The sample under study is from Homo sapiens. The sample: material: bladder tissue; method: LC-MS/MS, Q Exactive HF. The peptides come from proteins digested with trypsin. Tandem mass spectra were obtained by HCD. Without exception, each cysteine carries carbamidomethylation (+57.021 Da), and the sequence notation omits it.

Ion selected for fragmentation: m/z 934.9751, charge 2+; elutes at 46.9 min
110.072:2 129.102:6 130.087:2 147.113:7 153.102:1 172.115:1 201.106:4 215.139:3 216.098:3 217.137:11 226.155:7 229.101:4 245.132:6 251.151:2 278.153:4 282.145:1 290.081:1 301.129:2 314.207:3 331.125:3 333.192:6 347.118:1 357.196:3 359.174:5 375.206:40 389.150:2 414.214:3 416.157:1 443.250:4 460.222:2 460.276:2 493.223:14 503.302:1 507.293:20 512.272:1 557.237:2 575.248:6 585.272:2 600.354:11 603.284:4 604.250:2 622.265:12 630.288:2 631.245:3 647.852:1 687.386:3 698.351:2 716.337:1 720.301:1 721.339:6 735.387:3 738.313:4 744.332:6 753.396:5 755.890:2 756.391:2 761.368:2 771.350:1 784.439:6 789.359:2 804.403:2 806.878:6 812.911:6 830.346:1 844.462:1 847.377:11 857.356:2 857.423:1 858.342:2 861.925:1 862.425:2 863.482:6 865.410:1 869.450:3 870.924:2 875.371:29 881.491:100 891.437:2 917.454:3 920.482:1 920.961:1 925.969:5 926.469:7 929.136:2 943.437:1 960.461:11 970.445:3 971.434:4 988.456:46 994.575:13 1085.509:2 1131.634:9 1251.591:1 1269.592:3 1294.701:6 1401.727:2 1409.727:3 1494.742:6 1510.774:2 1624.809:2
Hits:
- MLNTN(deam)YHLPPSPKPMK: confident
Modifications: deamidation on N5; Elemental formula: C84H133N21O23S2; Monoisotopic mass: 1867.9325 Da; Bond coverage: 15 of 15; Protein match: ATP synthase F(0) complex subunit 8 (MT-ATP8, P03928); Taxon: Homo sapiens; Order taken from the database: none
Ions assigned: {"110.07": "imm(H)", "129.10": "y1-H2O", "130.09": "y1-NH3", "147.11": "y1", "201.11": "int PM-CO", "216.10": "int NT", "217.14": "a2", "226.16": "int PK", "229.10": "int PM", "245.13": "b2", "251.15": "int HL", "278.15": "y2", "282.15": "int PPS", "301.13": "int YH", "331.13": "int NTN(deam)", "357.20": "y3-H2O", "359.17": "b3", "375.21": "y3", "414.21": "int YHL", "416.16": "int N(deam)YH", "460.22": "b4", "503.30": "y4", "507.29": "int PPSPK", "557.24": "b5-H2O", "575.25": "b5", "600.35": "y5", "647.85": "y11++", "687.39": "y6", "720.30": "b6-H2O", "738.31": "b6", "755.89": "y13++", "756.39": "y13++ iso1", "784.44": "y7", "804.40": "y14-NH3++", "812.91": "y14++", "847.38": "a7", "857.36": "b7-H2O", "858.34": "b7-NH3", "861.93": "b15++", "862.43": "b15++ iso1", "863.48": "y8-H2O", "869.45": "y15++", "875.37": "b7", "881.49": "y8", "925.97": "parent-H2O++", "926.47": "parent-NH3++", "960.46": "a8", "970.45": "b8-H2O", "971.43": "b8-NH3", "988.46": "b8", "994.58": "y9", "1085.51": "b9", "1131.63": "y10", "1251.59": "b11-H2O", "1269.59": "b11", "1294.70": "y11", "1409.73": "y12", "1494.74": "b13", "1510.77": "y13", "1624.81": "y14"}